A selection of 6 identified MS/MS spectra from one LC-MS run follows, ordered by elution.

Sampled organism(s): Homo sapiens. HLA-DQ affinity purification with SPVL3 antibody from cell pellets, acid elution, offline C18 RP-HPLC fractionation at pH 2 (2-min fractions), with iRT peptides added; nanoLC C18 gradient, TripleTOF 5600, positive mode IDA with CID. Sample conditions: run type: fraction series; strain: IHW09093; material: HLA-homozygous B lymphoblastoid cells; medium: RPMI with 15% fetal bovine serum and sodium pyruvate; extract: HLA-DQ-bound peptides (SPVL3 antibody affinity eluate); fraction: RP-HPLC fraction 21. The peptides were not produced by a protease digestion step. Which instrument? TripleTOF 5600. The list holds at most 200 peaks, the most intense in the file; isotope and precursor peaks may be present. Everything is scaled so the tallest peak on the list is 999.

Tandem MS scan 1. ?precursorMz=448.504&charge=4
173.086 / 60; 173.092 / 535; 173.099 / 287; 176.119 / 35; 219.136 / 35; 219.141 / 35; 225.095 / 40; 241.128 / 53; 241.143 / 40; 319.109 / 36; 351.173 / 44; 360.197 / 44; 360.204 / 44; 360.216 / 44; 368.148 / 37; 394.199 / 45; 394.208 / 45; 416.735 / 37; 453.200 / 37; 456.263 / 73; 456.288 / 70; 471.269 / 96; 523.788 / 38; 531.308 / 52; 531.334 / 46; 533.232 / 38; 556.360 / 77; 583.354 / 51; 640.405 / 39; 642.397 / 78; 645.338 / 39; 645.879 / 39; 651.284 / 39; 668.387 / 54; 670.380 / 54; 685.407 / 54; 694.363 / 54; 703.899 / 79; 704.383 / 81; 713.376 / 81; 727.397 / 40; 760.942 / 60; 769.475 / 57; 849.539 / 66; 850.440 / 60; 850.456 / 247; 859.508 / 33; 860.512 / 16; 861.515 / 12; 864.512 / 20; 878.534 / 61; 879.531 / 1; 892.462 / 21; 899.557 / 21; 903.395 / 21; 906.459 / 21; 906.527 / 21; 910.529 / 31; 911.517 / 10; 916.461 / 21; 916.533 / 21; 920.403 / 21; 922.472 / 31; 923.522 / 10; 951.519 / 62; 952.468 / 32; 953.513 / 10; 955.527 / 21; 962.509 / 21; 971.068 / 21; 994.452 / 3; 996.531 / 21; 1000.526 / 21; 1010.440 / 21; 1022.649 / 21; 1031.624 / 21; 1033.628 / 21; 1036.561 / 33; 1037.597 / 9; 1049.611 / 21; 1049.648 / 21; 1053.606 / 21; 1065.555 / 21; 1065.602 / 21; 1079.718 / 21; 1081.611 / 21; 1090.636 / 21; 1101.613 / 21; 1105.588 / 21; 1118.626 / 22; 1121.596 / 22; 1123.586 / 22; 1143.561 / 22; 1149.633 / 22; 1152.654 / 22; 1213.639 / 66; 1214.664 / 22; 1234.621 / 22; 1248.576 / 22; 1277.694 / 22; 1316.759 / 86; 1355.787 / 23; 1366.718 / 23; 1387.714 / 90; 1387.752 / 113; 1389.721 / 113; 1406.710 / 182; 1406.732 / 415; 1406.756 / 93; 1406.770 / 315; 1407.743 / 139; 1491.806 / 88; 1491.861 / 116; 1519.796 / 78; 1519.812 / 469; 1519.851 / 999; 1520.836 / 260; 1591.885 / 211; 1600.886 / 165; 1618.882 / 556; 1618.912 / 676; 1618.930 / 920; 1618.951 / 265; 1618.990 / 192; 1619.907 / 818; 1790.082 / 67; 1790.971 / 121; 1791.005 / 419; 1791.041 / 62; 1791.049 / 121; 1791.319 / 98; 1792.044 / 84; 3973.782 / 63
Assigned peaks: {"173.092": "y2", "360.204": "y10+++", "416.735": "b7-H2O++", "456.263": "LARD internal", "471.269": "b4", "523.788": "b9-H2O++", "531.308": "y10-NH3++", "685.407": "a6", "703.899": "b12++", "713.376": "b6", "727.397": "y7", "850.456": "b7", "923.522": "y9-H2O", "951.519": "b8", "1118.626": "b10-NH3", "1389.721": "b12-NH3", "1406.756": "b12", "1407.743": "b12 isotope", "1491.861": "a13", "1519.851": "b13", "1520.836": "b13 isotope", "1600.886": "b14-H2O", "1618.912": "b14", "1791.005": "parent"}
Rank 1: REGKLEHTLARDLVPG
Match confidence: 99%

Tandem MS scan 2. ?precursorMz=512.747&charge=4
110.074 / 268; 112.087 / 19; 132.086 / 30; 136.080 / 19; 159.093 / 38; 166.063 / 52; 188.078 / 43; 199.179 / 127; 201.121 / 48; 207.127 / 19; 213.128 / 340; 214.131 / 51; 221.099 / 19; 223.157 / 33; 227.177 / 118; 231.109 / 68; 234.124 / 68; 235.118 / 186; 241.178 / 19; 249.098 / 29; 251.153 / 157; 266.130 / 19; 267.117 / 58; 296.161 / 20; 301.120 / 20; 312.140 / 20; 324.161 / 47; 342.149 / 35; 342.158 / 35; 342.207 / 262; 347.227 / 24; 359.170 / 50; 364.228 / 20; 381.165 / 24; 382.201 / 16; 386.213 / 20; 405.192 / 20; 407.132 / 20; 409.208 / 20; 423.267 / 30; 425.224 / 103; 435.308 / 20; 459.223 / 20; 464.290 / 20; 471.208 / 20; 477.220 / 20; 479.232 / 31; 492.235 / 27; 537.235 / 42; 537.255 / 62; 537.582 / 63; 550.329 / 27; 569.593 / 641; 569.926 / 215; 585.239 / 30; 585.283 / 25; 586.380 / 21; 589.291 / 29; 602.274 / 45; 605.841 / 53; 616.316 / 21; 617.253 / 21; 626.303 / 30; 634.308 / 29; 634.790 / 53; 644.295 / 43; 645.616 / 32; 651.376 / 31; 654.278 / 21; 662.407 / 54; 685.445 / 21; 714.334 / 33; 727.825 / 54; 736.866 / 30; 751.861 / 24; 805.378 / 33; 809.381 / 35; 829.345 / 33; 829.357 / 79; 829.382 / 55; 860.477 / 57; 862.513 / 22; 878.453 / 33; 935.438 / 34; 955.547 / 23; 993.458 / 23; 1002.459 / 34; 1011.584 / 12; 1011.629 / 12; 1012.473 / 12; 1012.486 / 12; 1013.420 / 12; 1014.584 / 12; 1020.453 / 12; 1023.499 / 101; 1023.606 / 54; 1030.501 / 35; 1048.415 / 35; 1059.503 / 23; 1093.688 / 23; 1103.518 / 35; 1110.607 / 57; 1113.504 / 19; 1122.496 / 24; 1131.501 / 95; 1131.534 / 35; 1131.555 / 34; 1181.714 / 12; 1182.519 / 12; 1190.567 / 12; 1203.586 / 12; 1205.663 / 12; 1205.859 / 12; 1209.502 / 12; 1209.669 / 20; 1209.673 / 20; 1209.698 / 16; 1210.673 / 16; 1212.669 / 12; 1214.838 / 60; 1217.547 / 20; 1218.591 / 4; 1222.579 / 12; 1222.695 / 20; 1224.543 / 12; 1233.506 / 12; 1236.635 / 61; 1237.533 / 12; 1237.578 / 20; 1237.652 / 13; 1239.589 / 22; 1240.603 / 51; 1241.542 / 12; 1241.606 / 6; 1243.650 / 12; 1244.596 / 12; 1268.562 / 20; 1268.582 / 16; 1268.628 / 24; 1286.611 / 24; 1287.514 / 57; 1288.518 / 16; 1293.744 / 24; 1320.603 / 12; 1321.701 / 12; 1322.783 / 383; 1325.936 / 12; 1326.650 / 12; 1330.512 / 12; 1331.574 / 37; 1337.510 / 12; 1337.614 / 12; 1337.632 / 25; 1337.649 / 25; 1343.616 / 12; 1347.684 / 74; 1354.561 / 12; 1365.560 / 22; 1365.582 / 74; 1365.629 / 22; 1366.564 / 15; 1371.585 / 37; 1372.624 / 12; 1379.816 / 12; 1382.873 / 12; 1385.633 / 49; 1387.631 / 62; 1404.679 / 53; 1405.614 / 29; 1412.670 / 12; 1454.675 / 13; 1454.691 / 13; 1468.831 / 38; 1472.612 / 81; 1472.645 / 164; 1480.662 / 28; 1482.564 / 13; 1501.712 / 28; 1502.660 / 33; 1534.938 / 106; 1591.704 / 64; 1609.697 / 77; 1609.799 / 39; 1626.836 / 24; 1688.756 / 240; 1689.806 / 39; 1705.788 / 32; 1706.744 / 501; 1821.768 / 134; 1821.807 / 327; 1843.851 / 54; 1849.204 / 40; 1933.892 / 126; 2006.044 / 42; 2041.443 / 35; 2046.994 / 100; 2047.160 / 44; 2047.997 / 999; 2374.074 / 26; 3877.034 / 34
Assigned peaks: {"110.074": "immonium H", "112.087": "immonium R-NH3", "159.093": "immonium W", "199.179": "a2", "227.177": "b2", "342.158": "y2", "342.207": "b3", "359.170": "PFN internal", "386.213": "TQR internal", "471.208": "y3", "537.235": "y12+++", "537.255": "b9-NH3++", "569.593": "b14+++", "569.926": "b14+++ isotope", "585.239": "y4", "645.616": "y15+++", "727.825": "y11-H2O++", "805.378": "y12++", "829.357": "y6", "1354.561": "y10-NH3", "1371.585": "y10", "1454.675": "y11-H2O", "1472.645": "y11", "1591.704": "y12-H2O", "1609.697": "y12", "1688.756": "b14-H2O", "1689.806": "b14-NH3", "1706.744": "y13", "1821.807": "y14", "1843.851": "b15"}
Rank 1: LIDPHTQREEPFNEHW
Match confidence: 99%

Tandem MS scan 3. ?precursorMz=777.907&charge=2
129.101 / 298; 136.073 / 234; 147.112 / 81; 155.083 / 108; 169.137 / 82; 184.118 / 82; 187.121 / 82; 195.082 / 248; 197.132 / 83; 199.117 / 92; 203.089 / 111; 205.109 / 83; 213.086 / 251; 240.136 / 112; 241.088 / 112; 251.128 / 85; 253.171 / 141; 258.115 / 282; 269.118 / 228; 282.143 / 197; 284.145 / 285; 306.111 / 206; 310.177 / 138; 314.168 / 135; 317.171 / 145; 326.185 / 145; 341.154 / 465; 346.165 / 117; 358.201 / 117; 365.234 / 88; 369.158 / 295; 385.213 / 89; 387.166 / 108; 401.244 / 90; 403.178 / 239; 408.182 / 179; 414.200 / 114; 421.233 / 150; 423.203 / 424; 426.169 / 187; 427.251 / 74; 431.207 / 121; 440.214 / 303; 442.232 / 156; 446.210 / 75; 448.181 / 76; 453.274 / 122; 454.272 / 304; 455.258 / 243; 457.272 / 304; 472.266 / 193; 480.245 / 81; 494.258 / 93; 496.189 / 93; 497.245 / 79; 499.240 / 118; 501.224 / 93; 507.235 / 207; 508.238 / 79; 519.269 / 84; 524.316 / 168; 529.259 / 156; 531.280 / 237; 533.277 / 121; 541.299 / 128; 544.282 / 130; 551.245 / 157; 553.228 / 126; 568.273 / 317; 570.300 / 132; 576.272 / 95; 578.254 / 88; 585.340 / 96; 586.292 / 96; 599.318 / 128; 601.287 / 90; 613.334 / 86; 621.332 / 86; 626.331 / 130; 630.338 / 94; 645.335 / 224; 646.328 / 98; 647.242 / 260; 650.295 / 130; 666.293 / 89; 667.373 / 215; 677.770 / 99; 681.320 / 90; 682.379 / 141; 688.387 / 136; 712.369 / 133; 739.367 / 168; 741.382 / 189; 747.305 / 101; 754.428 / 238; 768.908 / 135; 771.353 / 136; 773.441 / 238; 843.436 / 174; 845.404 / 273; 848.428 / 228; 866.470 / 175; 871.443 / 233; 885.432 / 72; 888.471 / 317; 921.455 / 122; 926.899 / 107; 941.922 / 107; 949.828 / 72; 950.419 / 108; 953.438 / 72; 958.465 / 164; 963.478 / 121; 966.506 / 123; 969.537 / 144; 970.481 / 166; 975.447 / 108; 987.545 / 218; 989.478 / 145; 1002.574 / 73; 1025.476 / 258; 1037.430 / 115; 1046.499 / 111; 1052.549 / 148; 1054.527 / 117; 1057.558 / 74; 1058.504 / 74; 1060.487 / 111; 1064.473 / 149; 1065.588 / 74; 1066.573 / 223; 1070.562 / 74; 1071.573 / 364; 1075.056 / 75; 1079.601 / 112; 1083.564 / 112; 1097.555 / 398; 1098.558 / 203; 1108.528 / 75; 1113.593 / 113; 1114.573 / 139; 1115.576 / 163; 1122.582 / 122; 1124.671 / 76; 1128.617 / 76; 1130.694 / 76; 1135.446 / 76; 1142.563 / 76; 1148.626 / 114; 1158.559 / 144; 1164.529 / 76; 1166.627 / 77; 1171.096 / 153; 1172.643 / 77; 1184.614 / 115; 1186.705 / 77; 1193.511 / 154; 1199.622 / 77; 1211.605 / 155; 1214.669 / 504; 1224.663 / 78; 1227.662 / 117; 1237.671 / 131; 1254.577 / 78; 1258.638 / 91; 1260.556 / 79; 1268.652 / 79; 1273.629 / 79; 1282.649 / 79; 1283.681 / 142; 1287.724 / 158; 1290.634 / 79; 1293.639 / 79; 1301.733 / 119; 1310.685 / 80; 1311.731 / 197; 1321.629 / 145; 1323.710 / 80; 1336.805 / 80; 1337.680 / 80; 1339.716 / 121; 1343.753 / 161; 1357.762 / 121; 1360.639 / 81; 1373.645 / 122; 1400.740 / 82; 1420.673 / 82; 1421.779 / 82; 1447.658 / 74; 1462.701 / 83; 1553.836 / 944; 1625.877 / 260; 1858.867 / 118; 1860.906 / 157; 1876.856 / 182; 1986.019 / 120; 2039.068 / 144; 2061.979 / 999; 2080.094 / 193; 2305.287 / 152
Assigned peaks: {"195.082": "b2-NH3", "341.154": "b3", "423.203": "b4-NH3", "440.214": "b4", "442.232": "VQVD internal", "454.272": "KPDI internal", "457.272": "y4", "494.258": "y9++", "551.245": "b5-NH3", "568.273": "b5", "599.318": "y11-NH3++", "650.295": "b6-NH3", "712.369": "b13++", "768.908": "parent-H2O++", "773.441": "y7", "871.443": "y8-NH3", "888.471": "y8", "953.438": "b9-NH3", "969.537": "y9-H2O", "970.481": "b9", "987.545": "y9", "1097.555": "y10-H2O", "1098.558": "y10-H2O isotope", "1115.576": "y10", "1214.669": "y11", "1293.639": "b12-NH3", "1343.753": "y12"}
Rank 1: NPEVQVDTSKPDIL
Match confidence: 99%

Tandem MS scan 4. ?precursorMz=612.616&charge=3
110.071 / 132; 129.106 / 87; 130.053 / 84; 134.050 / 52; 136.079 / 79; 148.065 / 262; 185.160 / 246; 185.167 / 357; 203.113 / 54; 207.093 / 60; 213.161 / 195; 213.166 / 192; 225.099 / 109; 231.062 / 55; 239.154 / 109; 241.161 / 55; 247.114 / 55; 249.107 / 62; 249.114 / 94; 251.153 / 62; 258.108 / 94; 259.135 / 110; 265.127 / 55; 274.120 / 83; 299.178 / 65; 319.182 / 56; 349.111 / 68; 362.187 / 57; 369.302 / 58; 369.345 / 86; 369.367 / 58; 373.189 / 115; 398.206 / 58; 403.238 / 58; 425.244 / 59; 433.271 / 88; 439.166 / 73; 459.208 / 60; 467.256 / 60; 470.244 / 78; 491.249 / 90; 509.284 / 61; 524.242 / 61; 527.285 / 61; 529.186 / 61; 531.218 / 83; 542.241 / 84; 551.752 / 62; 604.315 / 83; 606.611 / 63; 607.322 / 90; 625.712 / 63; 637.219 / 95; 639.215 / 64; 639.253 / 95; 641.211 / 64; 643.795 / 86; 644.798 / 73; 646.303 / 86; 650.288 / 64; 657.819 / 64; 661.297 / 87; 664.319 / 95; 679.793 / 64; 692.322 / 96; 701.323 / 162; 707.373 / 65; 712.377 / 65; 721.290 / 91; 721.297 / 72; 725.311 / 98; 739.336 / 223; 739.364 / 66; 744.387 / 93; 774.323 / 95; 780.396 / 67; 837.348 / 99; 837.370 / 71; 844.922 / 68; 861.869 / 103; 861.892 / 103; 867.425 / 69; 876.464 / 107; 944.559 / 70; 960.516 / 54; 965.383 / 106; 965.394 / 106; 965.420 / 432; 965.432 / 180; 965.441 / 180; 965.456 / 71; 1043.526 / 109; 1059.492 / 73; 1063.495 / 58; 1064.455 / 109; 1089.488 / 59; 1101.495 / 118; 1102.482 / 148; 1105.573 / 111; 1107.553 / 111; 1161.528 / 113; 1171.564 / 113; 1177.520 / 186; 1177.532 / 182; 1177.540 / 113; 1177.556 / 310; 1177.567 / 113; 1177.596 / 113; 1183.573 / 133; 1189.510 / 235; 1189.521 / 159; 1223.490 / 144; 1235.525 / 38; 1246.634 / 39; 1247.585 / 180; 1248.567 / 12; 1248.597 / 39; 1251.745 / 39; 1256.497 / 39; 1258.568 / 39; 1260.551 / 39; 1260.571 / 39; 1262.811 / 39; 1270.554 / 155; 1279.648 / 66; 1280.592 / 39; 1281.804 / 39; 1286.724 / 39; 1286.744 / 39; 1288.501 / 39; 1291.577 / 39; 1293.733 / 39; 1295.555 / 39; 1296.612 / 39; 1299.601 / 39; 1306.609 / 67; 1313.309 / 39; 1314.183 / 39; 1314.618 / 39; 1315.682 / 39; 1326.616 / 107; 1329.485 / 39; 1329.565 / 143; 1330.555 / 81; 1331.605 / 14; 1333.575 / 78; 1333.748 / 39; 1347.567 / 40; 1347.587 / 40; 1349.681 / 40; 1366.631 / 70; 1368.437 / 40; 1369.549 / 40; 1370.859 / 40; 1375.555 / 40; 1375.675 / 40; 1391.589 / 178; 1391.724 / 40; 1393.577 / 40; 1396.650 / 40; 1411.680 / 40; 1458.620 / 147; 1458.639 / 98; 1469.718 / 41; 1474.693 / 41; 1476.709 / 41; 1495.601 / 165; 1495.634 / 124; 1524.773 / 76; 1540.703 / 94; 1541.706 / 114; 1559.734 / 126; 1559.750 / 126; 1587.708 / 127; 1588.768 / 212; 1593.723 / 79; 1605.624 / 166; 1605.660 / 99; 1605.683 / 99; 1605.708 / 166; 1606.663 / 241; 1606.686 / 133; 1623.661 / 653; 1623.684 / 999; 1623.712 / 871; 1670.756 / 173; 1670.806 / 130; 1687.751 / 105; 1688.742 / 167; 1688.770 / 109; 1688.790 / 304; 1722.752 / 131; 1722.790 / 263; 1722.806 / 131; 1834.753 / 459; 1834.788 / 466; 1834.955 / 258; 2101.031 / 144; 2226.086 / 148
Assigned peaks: {"110.071": "immonium H", "130.053": "y1-H2O", "136.079": "immonium Y", "148.065": "y1", "185.167": "a2", "213.161": "b2", "249.114": "y2", "373.189": "RTD internal", "606.611": "parent-H2O+++", "657.819": "b10++", "692.322": "b11-H2O++", "701.323": "b11++", "774.323": "y6", "861.869": "y13++", "876.464": "b7", "1177.567": "b9", "1296.612": "b10-H2O", "1314.618": "b10", "1495.634": "y11", "1559.750": "a12", "1587.708": "b12", "1605.683": "y12-H2O", "1606.663": "y12-NH3", "1606.686": "y12-H2O isotope", "1623.684": "y12", "1670.756": "b13-H2O", "1688.790": "b13", "1722.752": "y13"}
Rank 1: LVQYRTDWDHSWTE
Match confidence: 99%

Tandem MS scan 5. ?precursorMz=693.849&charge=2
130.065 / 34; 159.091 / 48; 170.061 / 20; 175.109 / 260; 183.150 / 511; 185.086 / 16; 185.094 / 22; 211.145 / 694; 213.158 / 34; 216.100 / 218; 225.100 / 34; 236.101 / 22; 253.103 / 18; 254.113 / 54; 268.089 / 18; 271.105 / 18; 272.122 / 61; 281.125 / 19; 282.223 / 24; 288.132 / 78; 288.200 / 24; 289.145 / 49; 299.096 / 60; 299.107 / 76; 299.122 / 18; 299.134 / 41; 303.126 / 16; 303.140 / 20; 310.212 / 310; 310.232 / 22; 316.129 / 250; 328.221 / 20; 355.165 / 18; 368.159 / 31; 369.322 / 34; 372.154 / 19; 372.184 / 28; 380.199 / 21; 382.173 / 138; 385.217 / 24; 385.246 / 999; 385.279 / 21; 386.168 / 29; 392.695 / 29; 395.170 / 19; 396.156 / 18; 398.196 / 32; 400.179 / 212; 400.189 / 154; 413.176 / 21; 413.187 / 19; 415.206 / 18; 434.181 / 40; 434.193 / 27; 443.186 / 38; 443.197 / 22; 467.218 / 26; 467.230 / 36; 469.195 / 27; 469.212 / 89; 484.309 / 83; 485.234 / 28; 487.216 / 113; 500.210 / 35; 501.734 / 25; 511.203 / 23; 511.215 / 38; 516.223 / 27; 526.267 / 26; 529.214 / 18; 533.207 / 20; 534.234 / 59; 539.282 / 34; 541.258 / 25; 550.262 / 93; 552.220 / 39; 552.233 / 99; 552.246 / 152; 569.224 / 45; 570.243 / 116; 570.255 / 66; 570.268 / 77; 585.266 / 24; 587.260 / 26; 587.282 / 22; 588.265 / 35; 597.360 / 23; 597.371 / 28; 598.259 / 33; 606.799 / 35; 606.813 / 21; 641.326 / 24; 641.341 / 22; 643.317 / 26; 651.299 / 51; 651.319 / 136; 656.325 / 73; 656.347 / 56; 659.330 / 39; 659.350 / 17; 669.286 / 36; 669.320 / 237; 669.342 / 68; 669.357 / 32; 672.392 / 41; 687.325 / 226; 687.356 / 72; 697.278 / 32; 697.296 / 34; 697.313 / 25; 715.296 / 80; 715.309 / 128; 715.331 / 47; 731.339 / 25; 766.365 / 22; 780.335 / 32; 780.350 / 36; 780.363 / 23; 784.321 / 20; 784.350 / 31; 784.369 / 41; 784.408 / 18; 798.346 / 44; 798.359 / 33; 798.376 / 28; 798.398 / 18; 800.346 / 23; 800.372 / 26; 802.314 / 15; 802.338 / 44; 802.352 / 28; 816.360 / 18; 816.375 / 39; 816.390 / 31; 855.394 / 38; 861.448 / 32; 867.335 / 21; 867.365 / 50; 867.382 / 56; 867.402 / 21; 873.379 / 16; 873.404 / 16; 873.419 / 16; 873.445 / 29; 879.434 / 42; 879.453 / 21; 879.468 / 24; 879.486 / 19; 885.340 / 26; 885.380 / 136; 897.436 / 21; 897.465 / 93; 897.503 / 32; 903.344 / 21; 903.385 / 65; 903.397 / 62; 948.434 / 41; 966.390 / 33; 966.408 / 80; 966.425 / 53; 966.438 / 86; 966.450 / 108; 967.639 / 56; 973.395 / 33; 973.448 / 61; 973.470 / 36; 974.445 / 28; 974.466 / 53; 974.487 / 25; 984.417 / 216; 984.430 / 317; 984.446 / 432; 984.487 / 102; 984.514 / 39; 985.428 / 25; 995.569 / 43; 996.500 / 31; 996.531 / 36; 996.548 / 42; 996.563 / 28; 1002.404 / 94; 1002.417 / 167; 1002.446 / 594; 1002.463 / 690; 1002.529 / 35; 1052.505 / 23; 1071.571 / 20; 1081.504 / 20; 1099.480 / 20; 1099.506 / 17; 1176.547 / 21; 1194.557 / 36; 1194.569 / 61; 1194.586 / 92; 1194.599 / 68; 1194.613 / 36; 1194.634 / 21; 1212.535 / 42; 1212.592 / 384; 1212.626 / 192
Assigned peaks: {"159.091": "immonium W", "175.109": "y2", "254.113": "PSS-H2O internal", "272.122": "PSS internal", "288.132": "a2", "303.126": "SSQ internal", "310.212": "VPI internal", "316.129": "b2", "385.246": "y4", "395.170": "b3-H2O", "400.179": "PSSQ internal", "413.187": "b3", "484.309": "y5", "487.216": "PSSQS internal", "500.210": "b4", "588.265": "PSSQST internal", "672.392": "y7", "697.296": "b6-H2O", "715.309": "b6", "784.321": "b7-H2O", "802.338": "b7", "885.380": "b8-H2O", "903.385": "b8", "974.466": "a9", "984.446": "b9-H2O", "1002.446": "b9", "1071.571": "y11", "1081.504": "b10-H2O", "1099.506": "b10", "1194.586": "b11-H2O", "1212.592": "b11"}
Rank 1: WEPSSQSTVPIVG
Match confidence: 99%

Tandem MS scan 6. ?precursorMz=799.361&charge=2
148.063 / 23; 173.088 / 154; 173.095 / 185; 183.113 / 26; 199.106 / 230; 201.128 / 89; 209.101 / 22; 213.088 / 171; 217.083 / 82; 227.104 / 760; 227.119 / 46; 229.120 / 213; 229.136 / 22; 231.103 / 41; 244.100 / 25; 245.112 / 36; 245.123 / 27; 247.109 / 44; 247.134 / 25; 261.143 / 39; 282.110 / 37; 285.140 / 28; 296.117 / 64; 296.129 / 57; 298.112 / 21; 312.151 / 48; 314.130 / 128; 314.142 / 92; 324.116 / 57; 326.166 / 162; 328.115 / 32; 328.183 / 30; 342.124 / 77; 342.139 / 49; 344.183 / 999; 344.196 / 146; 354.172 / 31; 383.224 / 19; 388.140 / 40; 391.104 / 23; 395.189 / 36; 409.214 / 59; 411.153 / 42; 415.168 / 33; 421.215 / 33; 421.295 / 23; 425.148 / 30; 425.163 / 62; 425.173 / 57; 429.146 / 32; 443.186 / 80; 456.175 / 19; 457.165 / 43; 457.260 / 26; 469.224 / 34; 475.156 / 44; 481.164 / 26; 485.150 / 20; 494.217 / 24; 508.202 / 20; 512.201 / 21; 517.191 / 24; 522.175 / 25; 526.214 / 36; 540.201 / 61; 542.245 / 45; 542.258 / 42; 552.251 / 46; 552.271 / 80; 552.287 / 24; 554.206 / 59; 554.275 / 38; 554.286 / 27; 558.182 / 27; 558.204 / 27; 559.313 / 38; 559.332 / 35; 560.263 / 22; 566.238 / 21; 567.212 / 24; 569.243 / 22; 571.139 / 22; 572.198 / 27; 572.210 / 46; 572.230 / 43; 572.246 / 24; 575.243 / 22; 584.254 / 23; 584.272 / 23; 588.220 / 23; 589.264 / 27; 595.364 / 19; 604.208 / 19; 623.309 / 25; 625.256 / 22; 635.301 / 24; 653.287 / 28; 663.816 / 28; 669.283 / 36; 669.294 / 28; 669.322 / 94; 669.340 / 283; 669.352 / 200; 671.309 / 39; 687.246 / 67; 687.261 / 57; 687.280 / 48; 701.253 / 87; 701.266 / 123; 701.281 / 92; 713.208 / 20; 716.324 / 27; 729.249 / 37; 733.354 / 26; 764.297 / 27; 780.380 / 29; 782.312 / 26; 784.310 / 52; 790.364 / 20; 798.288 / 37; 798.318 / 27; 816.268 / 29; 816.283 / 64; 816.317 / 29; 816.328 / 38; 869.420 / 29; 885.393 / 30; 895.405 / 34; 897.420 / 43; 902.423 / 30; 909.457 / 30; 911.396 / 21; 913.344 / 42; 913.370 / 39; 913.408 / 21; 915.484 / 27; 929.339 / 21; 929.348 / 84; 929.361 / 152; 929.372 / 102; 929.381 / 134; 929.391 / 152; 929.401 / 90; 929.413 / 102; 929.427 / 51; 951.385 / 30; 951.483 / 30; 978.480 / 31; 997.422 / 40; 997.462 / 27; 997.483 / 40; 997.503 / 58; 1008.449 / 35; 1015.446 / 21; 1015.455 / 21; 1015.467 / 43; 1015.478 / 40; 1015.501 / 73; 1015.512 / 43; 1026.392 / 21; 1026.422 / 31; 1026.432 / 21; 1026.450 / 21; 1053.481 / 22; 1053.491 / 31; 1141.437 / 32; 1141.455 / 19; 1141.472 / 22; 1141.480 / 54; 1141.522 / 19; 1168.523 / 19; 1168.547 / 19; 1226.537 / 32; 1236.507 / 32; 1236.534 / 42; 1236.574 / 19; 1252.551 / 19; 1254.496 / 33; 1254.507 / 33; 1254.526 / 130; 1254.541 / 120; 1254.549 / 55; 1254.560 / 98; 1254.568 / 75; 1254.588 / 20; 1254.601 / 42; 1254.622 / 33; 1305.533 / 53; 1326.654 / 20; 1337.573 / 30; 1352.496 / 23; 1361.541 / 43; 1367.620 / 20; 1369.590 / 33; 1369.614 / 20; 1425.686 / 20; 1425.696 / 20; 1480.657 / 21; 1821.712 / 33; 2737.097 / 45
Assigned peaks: {"201.128": "a2", "229.120": "b2", "247.134": "y2", "296.129": "PES-H2O internal", "314.130": "PES internal", "324.116": "DPE-H2O internal", "326.166": "b3", "342.124": "DPE internal", "344.183": "y3", "388.140": "EEE internal", "457.260": "y4", "542.245": "b5", "552.271": "PDLPE internal", "554.275": "y5-H2O", "653.287": "b6-H2O", "669.340": "y6", "671.309": "b6", "701.266": "PESEEE internal", "780.380": "y7-H2O", "782.312": "b7-H2O", "790.364": "parent-H2O++", "909.457": "y8-H2O", "911.396": "b8-H2O", "929.372": "b8", "1008.449": "b9-H2O", "1026.432": "b9", "1141.480": "b10", "1226.537": "a11", "1236.534": "b11-H2O", "1254.541": "b11", "1369.590": "y12", "1480.657": "b13"}
Rank 1: IDPESEEEPDLPEV
Match confidence: 99%